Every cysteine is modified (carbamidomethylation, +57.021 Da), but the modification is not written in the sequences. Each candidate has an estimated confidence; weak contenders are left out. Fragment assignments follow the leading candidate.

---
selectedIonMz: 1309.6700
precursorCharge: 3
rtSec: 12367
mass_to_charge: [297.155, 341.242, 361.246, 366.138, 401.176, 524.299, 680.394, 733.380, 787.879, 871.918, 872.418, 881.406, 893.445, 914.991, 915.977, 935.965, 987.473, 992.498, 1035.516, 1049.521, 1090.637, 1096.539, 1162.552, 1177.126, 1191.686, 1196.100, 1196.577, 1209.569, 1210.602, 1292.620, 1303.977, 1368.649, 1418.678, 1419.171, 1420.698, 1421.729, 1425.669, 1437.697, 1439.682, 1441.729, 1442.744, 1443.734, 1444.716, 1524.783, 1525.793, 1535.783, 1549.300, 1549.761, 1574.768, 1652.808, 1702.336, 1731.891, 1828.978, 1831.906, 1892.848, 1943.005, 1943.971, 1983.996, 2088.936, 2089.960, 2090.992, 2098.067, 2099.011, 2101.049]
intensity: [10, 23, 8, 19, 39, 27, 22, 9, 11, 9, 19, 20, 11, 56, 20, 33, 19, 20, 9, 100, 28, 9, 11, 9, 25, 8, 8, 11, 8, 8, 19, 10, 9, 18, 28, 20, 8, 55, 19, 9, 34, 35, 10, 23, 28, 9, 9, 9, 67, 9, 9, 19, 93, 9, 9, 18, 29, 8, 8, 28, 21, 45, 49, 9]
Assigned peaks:
mz,ion
297.155,int(PAQ)
361.246,y3+
401.176,b3+
524.299,y4+
680.394,y6+
787.879,b13++
871.918,b15++
872.418,b15++ isotope
881.406,b7+
914.991,y17++
935.965,b16++
992.498,b17++
1090.637,y10+
1177.126,y22++
1191.686,y11+
1196.577,b21++
1209.569,b10+
1303.977,parent-NH3+++
1368.649,b24++
1419.171,b25++
1420.698,b12-NH3+
1437.697,b12+
1535.783,y14+
1574.768,b13+
1652.808,b30++
1702.336,b31++
1731.891,y16+
1828.978,y17+
1831.906,b33-NH3++
1943.971,y18+
1983.996,b17+
2099.011,b18+
Sequences that fit:
1) REDYFGITNLVEHPAQLN[+0.9840]PPVDNDTPVTLGVYLTK | more likely than not
2) REDYFGITNLVEHPAQLNPPVDNDTPVTLGVYLTK isolated at M+1 | less likely
Protein: U4/U6 small nuclear ribonucleoprotein Prp3 (PRPF3, O43395)
Location: 408-442
Observed mass: 3925.988 Da

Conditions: Organism: Homo sapiens. Sample conditions: strain: OVISE; material: cultured cells; genotype: ARID1A mutant with tet-inducible wild-type ARID1A; treatment: vehicle (DMSO); time: 96 h; medium: RPMI 1640 with 10% fetal calf serum. The protease here was trypsin. Acquired with HCD fragmentation.